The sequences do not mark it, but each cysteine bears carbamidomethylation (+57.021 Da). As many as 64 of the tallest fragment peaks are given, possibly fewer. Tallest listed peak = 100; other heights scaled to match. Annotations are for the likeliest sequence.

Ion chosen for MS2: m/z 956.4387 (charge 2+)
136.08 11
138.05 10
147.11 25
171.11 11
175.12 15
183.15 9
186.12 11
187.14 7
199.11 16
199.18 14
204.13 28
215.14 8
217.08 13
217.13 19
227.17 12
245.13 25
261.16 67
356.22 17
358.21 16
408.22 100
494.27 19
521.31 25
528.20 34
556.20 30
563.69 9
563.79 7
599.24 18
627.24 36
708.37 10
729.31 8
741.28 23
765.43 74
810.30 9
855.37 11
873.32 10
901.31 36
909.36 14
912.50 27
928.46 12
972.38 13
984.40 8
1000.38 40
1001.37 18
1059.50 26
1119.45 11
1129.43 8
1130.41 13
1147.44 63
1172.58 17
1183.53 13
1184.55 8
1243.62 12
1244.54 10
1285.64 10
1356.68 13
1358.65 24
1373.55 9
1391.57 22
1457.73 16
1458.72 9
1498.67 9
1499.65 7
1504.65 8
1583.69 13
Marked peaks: 147.11 y1 +K | 204.13 y2 +G | 261.16 y3 +G | 408.22 y4 +F | 521.31 y5 +I | 765.43 y7 +PF | 912.50 y8 +F | 1285.64 y11 +NCV | 1356.68 y12 +A | 217.08 b2 +SE | 556.20 b5 +SDH | 627.24 b6 +A | 741.28 b7 +N | 901.31 b8 +C | 1000.38 b9 +V | 1147.44 b10 +F | 1391.57 b12 +PF | 1504.65 b13 +I | 186.12 y2-H2O | 1129.43 b10-H2O | 1130.41 b10-NH3 | 1373.55 b12-H2O | 528.20 a5 | 599.24 a6 | 873.32 a8 | 972.38 a9 | 1119.45 a10 | 217.13 internal FP-CO | 245.13 internal FP | 358.21 internal PFI
Proposed sequence: SESDHANCVFPFIFGGK
Probability: 0.99
Theoretical neutral mass: 1910.8621 Da | Cleavages seen: 12 of 16 | Measured neutral mass: 1910.863 Da | Cleavage: one end was not made by the enzyme | Stretches of unproven order: S1-E2, S3-H5, P11-F12

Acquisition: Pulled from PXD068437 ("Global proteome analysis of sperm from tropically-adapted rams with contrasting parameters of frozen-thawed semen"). Species of origin: Ovis aries. The sample: strain: hair sheep. Protein digestion was performed with trypsin. Data were collected on Q Exactive Plus.